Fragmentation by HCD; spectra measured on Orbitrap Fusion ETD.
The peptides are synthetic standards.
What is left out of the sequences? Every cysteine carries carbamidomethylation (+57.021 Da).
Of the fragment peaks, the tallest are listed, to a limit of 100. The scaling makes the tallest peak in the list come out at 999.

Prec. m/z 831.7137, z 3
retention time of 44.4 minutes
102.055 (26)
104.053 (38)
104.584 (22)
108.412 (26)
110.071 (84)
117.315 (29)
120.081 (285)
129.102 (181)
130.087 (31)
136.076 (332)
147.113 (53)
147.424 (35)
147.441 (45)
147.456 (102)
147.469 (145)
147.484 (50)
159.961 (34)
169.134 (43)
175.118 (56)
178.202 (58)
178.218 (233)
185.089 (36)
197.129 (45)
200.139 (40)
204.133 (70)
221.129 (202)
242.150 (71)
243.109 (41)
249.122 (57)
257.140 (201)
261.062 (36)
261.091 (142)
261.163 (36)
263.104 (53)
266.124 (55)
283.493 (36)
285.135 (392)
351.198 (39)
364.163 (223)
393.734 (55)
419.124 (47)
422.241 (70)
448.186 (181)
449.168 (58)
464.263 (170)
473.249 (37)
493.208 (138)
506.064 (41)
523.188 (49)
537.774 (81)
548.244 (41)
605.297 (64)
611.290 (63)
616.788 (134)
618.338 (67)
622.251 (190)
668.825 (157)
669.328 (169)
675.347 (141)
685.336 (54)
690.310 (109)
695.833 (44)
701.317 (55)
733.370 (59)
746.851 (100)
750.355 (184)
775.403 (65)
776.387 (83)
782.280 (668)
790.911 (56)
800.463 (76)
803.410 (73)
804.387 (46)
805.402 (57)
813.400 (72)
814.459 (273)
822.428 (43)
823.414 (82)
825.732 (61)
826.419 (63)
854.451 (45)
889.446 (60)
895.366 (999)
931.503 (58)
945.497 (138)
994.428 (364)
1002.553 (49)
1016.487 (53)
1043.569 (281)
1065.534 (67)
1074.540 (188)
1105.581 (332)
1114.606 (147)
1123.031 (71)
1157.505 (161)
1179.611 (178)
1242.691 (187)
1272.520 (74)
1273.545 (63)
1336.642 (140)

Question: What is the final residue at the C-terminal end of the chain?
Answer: Lysine [K].

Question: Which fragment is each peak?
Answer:
mz,ion
147.113,y1
204.133,y2
364.163,y3
493.208,y4
622.251,y5
782.280,y6
895.366,y7
448.186,y7++
994.428,y8
1157.505,y9
1272.520,y10
464.263,b4
618.338,b6
814.459,b8
945.497,b9
473.249,b9++
1074.540,b10
537.774,b10++
1336.642,b12
668.825,b12++
750.355,b13++
129.102,y1-H2O
130.087,y1-NH3
169.134,internal PV-CO
197.129,internal PV
261.091,internal ME
263.104,internal FD
266.124,internal HQ
351.198,internal PGPV
419.124,internal CEE
523.188,internal MEFD
611.290,internal PGPVME
102.055,imm. E
104.053,imm. M
110.071,imm. H
120.081,imm. F
136.076,imm. Y
669.328,b12++ isotope

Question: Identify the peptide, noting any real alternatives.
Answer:
1. VVHQPGPVMEFDYVICEECGK - near certain

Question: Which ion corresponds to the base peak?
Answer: m/z: 895.366 | Ion: y7 | Description: the last 7 residues (ICEECGK), charge 1+

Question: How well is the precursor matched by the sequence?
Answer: The m/z calculates to 831.7131, so the error is +0.7 ppm.